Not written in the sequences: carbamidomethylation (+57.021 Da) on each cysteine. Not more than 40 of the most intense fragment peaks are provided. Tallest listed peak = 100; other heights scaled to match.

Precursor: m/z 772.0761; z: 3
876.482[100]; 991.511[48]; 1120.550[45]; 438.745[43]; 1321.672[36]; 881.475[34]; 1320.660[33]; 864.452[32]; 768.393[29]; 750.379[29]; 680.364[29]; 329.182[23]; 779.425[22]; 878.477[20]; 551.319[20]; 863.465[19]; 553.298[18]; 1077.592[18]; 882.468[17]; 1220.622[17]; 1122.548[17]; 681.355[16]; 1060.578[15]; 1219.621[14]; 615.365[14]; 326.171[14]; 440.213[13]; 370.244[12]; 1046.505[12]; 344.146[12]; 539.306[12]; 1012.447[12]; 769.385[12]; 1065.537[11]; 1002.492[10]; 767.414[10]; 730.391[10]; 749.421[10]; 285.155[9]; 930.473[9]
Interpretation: INTPDLNILTVEDPVEYQLK (0.99)
Modifications: none
Elemental formula: C104H168N24O35
Error: -1.7 ppm
Bonds covered: 11 of 19
Precursor neutral mass: 2313.206 Da
Stretches of unproven order: I1-T3, P4-N7, Y17-K20
Annotated peaks: 326.171 [int. PDL] | 329.182 [b3] | 344.146 [int. VED] | 370.244 [y3-H2O] | 438.745 [y7++] | 440.213 [int. PDLN] | 551.319 [y4] | 553.298 [int. PDLNI] | 680.364 [y5] | 750.379 [b7-H2O] | 768.393 [b7] | 779.425 [y6] | 863.465 [b8-H2O] | 864.452 [b8-NH3] | 876.482 [y7] | 878.477 [y15-H2O++] | 881.475 [b8] | 991.511 [y8] | 1077.592 [b10-H2O] | 1120.550 [y9] | 1219.621 [y10] | 1220.622 [y10 iso1] | 1320.660 [y11] | 1321.672 [y11 iso1]

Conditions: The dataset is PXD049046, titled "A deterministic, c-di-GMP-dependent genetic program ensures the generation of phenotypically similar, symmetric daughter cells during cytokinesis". The sample comes from Myxococcus xanthus. Sample conditions: material: cells; treatment: biotin 100 µM and cephalexin 35 µg/ml; time: 4 h; medium: 1% CTT liquid medium; extract: streptavidin enrichment of biotinylated proteins, on-bead tryptic digest. The digesting enzyme was trypsin. Acquisition details: instrument Orbitrap Exploris 480, fragmentation HCD.